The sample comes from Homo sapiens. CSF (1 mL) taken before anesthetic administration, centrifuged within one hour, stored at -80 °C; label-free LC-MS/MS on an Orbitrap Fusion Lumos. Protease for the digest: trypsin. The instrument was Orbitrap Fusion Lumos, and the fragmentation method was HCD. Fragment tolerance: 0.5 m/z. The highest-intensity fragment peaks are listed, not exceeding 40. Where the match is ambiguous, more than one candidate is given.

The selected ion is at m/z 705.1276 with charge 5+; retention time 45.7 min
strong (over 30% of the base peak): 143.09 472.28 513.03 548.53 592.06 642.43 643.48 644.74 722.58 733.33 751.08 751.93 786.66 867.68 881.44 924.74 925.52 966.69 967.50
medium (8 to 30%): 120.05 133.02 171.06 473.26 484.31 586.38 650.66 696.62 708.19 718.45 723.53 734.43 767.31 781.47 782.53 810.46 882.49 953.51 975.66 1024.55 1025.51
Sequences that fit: {"GLTEGLHGFHVHEFGDN(deam)TAGC(cam)TSAGPHFNPLSR at M+1": "90%"}
Modifications: deamidation on N17 and carbamidomethylation on C21; Formula: C153H222N46O49S; Share of listed intensity explained: 59%; Cleavages seen: 15 of 32; Precursor neutral mass: 3520.602 Da (M+1 peak); Order taken from the database: G1-L2, T3-F14, G15-D16, P26-H27, P30-R33
Interpreted peaks: 472.28 is y4 | 586.38 is y5 | 733.33 is y6 | 484.31 is y8(2+) | 1024.55 is y9 | 513.03 is y9(2+) | 548.53 is y10(2+) | 592.06 is y11(2+) | 642.43 is y12(2+) | 722.58 is y13(2+) | 751.08 is y14(2+) | 171.06 is b2 | 781.47 is b14(2+) | 867.68 is b16(2+) | 924.74 is b17(2+) | 975.66 is b18(2+) | 650.66 is b18(3+) | 143.09 is a2 | 708.19 is b7 or b13(2+) | 120.05 is imm(F) | 734.43 is y6 isotope